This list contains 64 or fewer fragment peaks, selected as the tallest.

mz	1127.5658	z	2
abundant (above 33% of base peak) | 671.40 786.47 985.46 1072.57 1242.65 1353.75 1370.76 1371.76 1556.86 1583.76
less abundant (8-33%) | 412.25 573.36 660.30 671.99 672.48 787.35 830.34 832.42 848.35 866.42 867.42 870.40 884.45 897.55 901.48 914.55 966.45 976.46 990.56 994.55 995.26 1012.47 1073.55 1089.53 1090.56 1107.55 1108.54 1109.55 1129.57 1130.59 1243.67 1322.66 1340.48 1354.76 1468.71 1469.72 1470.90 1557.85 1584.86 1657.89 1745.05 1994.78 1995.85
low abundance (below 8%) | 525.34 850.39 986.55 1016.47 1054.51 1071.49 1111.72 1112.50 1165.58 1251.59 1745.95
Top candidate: FQSFSTSVQIGSAQDPTNVIK
Conf.: high, 99%
Precursor mass error: -4.7 ppm | Explained intensity: 77% | Bonds covered: 12 of 20 | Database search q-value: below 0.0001 | Protein's organism: Prymnesium parvum | Order taken from the database: F1-F4, P16-K21
Matched peaks:
671.40	y6
786.47	y7
787.35	y7 13C
866.42	b8-H2O
884.45	b8
897.55	y8-NH3
914.55	y8
985.46	y9
986.55	y9 13C
994.55	b9-H2O
1012.47	b9
1054.51	y10-H2O
1072.57	y10
1073.55	y10 13C
1107.55	b10-H2O
1111.72	y11-H2O
1129.57	y11
1130.59	y11 13C
1165.58	b11-NH3
1242.65	y12
1243.67	y12 13C
1251.59	b12-H2O
1322.66	b13-H2O
1353.75	y13-NH3
1354.76	y13-NH3 13C
1370.76	y13
1371.76	y13 13C
1468.71	b14
1469.72	y14
1470.90	y14 13C
1556.86	y15
1557.85	y15 13C
1583.76	b15
1584.86	b15 13C
1657.89	y16
1745.05	y17
1745.95	y17 13C

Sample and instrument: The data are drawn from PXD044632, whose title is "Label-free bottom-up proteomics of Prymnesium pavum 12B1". The sample was obtained from Prymnesium parvum. Sample details: strain: 12B1; material: lyophilized cell pellet; extract: tryptic peptides (urea/SDS lysate). Proteins were subjected to digestion with trypsin. Spectra from Orbitrap Fusion, fragmentation method CID. MS2 resolution: low (0.5 m/z tolerance).